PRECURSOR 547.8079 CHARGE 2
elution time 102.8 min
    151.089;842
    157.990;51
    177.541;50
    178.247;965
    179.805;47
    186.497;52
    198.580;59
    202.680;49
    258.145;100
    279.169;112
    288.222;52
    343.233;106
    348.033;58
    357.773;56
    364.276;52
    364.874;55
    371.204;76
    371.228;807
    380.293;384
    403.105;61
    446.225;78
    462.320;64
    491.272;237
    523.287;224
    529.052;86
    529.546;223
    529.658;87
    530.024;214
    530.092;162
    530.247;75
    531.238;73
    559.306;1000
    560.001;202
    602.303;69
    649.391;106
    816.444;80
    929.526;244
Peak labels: b6 at 559.306 | int. LISG at 371.228 | b10 at 929.526 | y2 at 279.169 | y6 at 649.391 | int. ISG at 258.145 | b9 at 816.444 | b5 at 446.225
Sequences that fit:
- GTSSLISGLIF (prob. 90%)
Mods: none
Elemental formula: C50H83N11O16
Theoretical neutral mass: 1093.6019 Da
Precursor error: -0.6 ppm
Protein match: Suppressor of tumorigenicity 7 protein-like (ST7L, Q8TDW4)
Taxon: Homo sapiens
Precursor neutral mass: 1093.601 Da
Order not fixed by the main ion series: G1-L5, S7-L9

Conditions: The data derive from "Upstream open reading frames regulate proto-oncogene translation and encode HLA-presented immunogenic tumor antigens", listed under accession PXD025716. The specimen is from Homo sapiens. Recorded for this sample: material: CD34-enriched hematopoietic progenitor cells from mobilized blood; clinical group: benign (no hematological malignancy); extract: HLA class I peptides (W6/32 immunoaffinity); method: nano-LC-MS/MS, Orbitrap Fusion Lumos, CID, positive. Digestion protocol: none (no protease). Spectra were acquired by CID fragmentation.